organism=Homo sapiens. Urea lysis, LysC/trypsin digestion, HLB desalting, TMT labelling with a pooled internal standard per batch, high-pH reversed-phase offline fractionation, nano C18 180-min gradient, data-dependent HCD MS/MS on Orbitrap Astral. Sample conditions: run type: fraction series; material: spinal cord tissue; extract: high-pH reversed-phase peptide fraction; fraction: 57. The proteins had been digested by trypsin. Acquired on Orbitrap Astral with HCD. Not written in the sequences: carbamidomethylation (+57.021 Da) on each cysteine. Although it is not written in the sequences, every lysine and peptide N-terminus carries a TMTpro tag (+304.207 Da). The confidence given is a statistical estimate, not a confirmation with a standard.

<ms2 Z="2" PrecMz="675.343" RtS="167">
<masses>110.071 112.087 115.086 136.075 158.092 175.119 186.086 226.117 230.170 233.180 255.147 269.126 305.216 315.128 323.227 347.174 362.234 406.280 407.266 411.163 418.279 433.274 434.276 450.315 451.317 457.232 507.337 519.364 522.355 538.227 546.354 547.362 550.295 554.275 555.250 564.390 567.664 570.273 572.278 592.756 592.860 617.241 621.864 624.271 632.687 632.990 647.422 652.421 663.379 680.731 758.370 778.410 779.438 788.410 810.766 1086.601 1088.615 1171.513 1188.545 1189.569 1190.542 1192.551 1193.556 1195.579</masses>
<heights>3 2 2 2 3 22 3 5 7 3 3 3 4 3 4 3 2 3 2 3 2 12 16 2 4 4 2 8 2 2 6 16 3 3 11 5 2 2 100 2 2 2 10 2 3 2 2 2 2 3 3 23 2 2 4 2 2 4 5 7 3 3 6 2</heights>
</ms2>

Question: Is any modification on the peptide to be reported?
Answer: No modifications to list.

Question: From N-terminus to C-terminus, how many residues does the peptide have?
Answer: Residue count: 10.

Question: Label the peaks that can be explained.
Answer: [(112.087, "imm R-NH3"), (158.092, "y1-NH3"), (175.119, "y1"), (186.086, "internal QG"), (226.117, "internal PQ"), (305.216, "cleaved tag"), (347.174, "y3"), (362.234, "b1"), (550.295, "b3"), (554.275, "y5-H2O"), (555.250, "y5-NH3"), (572.278, "y5"), (663.379, "b4"), (778.410, "b5")]

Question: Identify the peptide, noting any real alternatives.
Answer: GMGLDPQGDR (confidence 0.95)

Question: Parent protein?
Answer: DENN domain-containing protein 11 (DENND11, A4D1U4), residues 422 to 431.

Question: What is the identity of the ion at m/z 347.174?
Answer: m/z 347.174 represents y3, namely the last 3 residues (GDR), charge 1+.